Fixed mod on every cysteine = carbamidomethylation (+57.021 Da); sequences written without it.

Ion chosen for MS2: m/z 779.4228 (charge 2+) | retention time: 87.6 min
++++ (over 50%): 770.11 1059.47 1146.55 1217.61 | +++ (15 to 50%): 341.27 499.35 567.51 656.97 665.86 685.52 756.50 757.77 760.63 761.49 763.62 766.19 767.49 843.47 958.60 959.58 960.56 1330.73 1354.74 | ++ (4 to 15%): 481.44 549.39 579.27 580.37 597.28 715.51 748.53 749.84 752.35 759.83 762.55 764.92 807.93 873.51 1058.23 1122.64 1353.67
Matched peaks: 1059.47 = y10; 1146.55 = y11; 1217.61 = y12; 1330.73 = y13; 665.86 = y13++; 341.27 = b3; 499.35 = b5; 656.97 = y13-H2O++; 579.27 = b6-NH3; 770.11 = p-H2O++
ID: NIIASPLSAGFNYGK[+6.0201]
Conf.: high
Not ruled out: none
Modifications: a heavy SILAC label on K15
Chemical formula: C65[13C]6H110N18O21
Calculated mass: 1556.8294 Da
Matched intensity: 46%
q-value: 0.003
Protein: Mediator of RNA polymerase II transcription subunit 16 (SIN4, P32259)
Species: Saccharomyces cerevisiae
Residues the ladder does not order: N1-I2, P6-K15

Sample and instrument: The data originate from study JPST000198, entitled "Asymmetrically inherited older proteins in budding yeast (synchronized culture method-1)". The sample was taken from Saccharomyces cerevisiae. Sample conditions: material: daughter cells; treatment: alpha-factor synchronization; time: one cell cycle after G1 release; fraction: fraction 20. Enzyme: trypsin. Measured on LTQ Orbitrap. MS2 resolution: low (0.5 m/z tolerance).